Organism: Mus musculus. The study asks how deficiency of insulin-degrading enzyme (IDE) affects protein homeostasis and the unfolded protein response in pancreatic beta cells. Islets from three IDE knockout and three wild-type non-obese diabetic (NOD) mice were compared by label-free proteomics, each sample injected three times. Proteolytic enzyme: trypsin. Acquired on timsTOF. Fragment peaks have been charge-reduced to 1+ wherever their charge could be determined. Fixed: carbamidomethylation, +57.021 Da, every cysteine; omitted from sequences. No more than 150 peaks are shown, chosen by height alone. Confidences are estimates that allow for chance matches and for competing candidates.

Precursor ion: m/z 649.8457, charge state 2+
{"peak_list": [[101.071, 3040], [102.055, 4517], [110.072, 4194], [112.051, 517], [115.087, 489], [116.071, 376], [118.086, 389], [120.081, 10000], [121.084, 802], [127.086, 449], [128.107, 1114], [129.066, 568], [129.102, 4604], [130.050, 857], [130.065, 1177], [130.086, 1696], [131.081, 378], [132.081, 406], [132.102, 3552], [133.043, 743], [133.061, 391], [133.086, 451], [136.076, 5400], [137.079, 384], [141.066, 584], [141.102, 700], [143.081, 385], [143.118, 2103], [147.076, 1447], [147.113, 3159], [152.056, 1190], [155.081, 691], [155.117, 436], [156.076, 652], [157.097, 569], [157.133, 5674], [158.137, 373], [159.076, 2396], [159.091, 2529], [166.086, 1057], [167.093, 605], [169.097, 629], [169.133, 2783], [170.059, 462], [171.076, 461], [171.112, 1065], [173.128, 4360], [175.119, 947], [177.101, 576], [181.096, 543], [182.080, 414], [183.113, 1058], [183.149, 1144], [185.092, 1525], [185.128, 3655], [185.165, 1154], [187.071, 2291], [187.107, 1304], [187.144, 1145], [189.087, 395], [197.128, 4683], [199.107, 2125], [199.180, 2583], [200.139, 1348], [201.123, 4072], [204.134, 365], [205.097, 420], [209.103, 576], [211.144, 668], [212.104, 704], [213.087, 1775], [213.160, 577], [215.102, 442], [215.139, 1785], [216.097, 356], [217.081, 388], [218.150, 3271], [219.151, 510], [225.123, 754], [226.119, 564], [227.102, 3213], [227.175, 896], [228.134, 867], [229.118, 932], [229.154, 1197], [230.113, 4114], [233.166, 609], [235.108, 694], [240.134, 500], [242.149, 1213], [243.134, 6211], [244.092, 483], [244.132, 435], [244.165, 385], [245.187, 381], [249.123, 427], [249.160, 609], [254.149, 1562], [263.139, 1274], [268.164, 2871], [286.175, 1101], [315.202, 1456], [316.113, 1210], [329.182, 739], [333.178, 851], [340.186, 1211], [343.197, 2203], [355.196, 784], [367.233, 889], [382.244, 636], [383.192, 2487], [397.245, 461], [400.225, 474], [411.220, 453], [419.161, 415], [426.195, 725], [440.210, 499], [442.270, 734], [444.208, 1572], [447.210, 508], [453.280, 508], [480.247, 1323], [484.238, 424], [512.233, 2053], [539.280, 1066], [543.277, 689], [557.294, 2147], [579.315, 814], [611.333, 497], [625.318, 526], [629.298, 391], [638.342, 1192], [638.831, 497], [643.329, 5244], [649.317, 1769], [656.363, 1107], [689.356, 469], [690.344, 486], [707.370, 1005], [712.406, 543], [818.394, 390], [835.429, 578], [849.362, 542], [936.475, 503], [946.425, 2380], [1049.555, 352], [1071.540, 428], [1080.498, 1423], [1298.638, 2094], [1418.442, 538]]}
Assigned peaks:
132.102: y1
447.210: y4
643.329: y6
159.076: b2
230.113: b3
343.197: b4
442.270: b5
557.294: b6
656.363: b7
243.134: y2-H2O
625.318: y6-H2O
141.066: b2-H2O
212.104: b3-H2O
539.280: b6-H2O
131.081: a2
315.202: a4
102.055: E immonium
Ranked matches: {"TGAIVDVPVGEEL": "firm, 99%"}
Modified residues: none; Precursor mass error: +0.2 ppm; Share of listed intensity explained: 18%; Cleavages seen: 8 of 12; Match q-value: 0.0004; Protein match: ATP synthase F(1) complex subunit alpha, mitochondrial (Atp5f1a, Q03265); Protein's organism: Mus musculus; Neutral mass: 1297.677 Da